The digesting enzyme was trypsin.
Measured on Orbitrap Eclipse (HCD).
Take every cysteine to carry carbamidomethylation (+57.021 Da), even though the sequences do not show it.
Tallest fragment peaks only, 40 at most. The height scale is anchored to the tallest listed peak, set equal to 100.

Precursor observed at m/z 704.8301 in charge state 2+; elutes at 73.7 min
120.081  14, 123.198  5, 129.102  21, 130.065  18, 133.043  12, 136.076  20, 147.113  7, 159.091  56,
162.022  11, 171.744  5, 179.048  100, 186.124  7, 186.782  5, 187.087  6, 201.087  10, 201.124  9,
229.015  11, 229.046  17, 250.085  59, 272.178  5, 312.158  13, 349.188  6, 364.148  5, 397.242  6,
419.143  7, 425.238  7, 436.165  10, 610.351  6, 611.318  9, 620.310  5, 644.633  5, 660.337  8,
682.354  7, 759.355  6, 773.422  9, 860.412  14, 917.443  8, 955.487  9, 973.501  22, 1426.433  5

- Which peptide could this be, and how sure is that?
  EAYGKPVDIWAC
Estimated confidence: 0.99
Could also be: none close

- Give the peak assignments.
  179.048 -> y1, 250.085 -> y2, 159.091 -> imm. W, 973.501 -> b9, 136.076 -> imm. Y, 860.412 -> b8, 312.158 -> int. PVD, 133.043 -> imm. C(cam), 436.165 -> y3, 201.087 -> b2, 955.487 -> b9-H2O, 611.318 -> int. PVDIW, 425.238 -> int. PVDI, 682.354 -> int. PVDIWA, 186.124 -> int. GK, 349.188 -> int. YGK, 364.148 -> b3

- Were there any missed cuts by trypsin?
  No, none.

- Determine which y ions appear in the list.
  y1, y2 and y3.